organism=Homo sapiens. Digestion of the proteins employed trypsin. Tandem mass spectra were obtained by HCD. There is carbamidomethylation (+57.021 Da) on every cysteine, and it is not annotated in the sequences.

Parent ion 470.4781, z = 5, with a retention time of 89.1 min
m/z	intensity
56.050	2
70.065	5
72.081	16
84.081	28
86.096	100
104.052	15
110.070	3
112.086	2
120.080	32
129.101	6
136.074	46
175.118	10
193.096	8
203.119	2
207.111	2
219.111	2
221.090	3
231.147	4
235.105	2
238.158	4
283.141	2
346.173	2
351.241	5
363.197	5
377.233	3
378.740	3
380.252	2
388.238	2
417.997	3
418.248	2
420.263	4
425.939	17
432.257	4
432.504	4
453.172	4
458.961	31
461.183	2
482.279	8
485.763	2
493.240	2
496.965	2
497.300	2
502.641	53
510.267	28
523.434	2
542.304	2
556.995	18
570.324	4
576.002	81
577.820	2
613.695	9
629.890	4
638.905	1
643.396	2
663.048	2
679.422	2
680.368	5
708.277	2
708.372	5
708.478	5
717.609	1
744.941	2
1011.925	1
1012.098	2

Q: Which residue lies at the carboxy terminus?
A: Arginine, symbol R.

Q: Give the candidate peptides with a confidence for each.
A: KAYFLGYMVHRLLLAALGRR - 99%

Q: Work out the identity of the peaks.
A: imm. V = 72.081, imm. K-NH3 = 84.081, imm. L/I = 86.096, imm. M = 104.052, imm. H = 110.070, imm. R-NH3 = 112.086, imm. F = 120.080, imm. Y = 136.074, y_1+ = 175.118, int. GY-CO = 193.096, int. AY-CO = 207.111, int. GY = 221.090, int. AY = 235.105, b_3-NH3+ = 346.173, b_3+ = 363.197, y_7++ = 378.740, y_10+++ = 380.252, y_3+ = 388.238, y_11+++ = 425.939, y_12+++ = 458.961, b_4-NH3+ = 493.240, y_13+++ = 502.641, b_4+ = 510.267, y_14+++ = 556.995, y_15+++ = 576.002, y_16+++ = 613.695, y_11-NH3++ = 629.890, y_6+ = 643.396, y_12-NH3++ = 679.422, b_6+ = 680.368, y_13-NH3++ = 744.941

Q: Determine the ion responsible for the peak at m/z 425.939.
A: mz=425.939; ion=y_11+++; description=the last 11 residues (HRLLLAALGRR), charge 3+

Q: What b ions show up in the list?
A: b3, b4 and b6.